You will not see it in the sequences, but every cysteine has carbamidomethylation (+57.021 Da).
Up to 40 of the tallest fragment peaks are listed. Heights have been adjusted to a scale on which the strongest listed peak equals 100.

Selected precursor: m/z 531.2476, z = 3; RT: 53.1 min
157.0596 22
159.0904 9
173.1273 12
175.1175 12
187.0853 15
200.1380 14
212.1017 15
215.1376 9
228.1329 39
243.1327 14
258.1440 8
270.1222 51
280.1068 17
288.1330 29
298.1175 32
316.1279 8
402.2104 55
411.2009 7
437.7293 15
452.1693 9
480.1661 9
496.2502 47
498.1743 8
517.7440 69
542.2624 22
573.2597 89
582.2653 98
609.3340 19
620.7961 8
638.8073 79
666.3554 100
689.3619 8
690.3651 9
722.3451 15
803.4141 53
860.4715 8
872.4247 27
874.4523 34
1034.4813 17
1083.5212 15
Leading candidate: EWIECAHGIGYTR (0.99)
Mods: only the fixed ones
Calculated mass: 1590.7249 Da
Error: -2.5 ppm
Matched intensity: 75%
Cleavages seen: 9 of 12
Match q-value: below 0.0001
Source protein: NADH dehydrogenase [ubiquinone] iron-sulfur protein 5 (NDUFS5, O43920)
Protein's organism: Homo sapiens
Neutral mass: 1590.721 Da
Assignments: 175.1175 y1, 496.2502 y4, 609.3340 y5, 666.3554 y6, 803.4141 y7, 402.2104 y7++, 874.4523 y8, 437.7293 y8++, 1034.4813 y9, 517.7440 y9++, 582.2653 y10++, 638.8073 y11++, 316.1279 b2, 573.2597 y10-H2O++, 298.1175 b2-H2O, 411.2009 b3-H2O, 288.1330 a2, 215.1376 int. IE-CO, 228.1329 int. GIG, 243.1327 int. IE, 498.1743 int. ECAH, 159.0904 imm W

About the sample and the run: The origin of the sample is Homo sapiens. Experimental condition: material: retinal pigment epithelium, organelle-enriched fraction; clinical group: no AMD (Minnesota Grading System stage 1). Cleaved with trypsin. Tandem mass spectra were obtained on Orbitrap Fusion Lumos.